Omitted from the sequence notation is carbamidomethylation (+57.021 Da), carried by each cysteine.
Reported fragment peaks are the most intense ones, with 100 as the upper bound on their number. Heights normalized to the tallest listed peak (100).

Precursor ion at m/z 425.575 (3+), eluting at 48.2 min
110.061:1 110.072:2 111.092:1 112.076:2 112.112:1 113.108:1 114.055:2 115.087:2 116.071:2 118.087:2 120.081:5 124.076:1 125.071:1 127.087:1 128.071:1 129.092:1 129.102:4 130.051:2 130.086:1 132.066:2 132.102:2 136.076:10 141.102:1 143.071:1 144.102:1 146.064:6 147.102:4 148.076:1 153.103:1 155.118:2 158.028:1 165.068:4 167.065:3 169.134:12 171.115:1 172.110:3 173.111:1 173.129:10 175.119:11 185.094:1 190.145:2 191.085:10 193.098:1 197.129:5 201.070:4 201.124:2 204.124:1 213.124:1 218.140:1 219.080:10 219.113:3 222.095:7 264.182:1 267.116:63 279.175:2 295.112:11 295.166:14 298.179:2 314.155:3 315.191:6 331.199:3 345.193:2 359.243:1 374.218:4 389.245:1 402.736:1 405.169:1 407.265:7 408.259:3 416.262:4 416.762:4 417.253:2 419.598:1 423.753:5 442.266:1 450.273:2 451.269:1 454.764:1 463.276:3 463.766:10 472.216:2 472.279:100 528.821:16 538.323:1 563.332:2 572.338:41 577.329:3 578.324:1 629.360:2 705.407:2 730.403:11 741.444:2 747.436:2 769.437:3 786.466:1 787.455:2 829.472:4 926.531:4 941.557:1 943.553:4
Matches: {"MSIPVTMRAIR": 0.99}
PTMs: none; Molecular formula: C54H99N17O14S2; Backbone bonds with an ion: 7 of 10; From protein: Mediator of RNA polymerase II transcription subunit 1 (MED1, Q15648); Organism: Homo sapiens; Stretches of unproven order: T6-R8, A9-I10
Matched peaks: 169.13 (int PV-CO), 173.13 (int SI-CO), 175.12 (y1), 191.09 (a2), 197.13 (int PV), 201.07 (b2-H2O), 201.12 (int SI), 219.08 (b2), 298.18 (int SIP), 314.16 (b3-H2O), 315.19 (y8 3+), 359.24 (y3), 374.22 (y6 2+), 423.75 (y7 2+), 463.28 (y8-H2O 2+), 463.77 (y8-NH3 2+), 472.28 (y8 2+), 528.82 (y9 2+), 563.33 (y10-H2O 2+), 572.34 (y10 2+), 629.36 (y5-NH3), 730.40 (y6-NH3), 747.44 (y6), 829.47 (y7-NH3), 926.53 (y8-NH3), 943.55 (y8)

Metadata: The biological source of the sample is Homo sapiens. Sample details: strain: BT245; material: cells; genotype: H3K27M knockout (mutant H3F3A allele disrupted); health: diffuse midline glioma, H3K27-altered; treatment: untreated; medium: tumour stem medium; extract: HLA class I immunoprecipitation (W6/32). A protease was not used on the sample before the peptides were measured. Fragmentation: HCD; instrument: Orbitrap Exploris 480.